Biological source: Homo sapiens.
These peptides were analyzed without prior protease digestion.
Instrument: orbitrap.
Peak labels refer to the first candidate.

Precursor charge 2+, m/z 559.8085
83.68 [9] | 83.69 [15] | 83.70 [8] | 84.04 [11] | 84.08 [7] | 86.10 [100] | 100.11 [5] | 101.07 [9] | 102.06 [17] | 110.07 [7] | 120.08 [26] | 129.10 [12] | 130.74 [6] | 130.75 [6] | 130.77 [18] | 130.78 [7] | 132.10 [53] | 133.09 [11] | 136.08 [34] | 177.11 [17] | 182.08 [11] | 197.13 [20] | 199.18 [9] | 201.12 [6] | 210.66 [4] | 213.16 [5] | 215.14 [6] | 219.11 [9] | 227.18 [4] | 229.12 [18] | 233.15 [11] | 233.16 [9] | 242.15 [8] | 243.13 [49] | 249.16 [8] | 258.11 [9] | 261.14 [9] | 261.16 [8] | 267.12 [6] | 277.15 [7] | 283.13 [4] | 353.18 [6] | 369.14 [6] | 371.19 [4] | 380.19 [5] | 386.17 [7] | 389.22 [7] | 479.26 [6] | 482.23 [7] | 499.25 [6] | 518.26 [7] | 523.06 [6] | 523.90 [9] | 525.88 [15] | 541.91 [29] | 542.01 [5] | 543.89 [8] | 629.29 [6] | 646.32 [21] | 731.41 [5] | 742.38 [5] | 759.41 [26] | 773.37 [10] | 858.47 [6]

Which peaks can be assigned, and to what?
132.10 [y1], 261.14 [y2], 261.16 [b2], 389.22 [b3], 518.26 [b4], 646.32 [b5], 759.41 [b6], 858.47 [b7], 243.13 [y2-H2O], 629.29 [b5-NH3], 742.38 [b6-NH3], 233.16 [a2], 731.41 [a6], 201.12 [int. VE-CO], 213.16 [int. LV], 229.12 [int. VE], 242.15 [int. LQ], 258.11 [int. QE], 353.18 [int. LQE-H2O], 371.19 [int. LQE], 386.17 [int. QEQ], 499.25 [int. LQEQ], 84.04 [imm. E-H2O], 86.10 [imm. L/I], 101.07 [imm. Q], 102.06 [imm. E], 120.08 [imm. F]

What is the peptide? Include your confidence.
#1 FLQEQLVEL (confidence 99%)

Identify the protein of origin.
Golgin subfamily A member 4 (GOLGA4, Q13439), residues 1152 to 1160.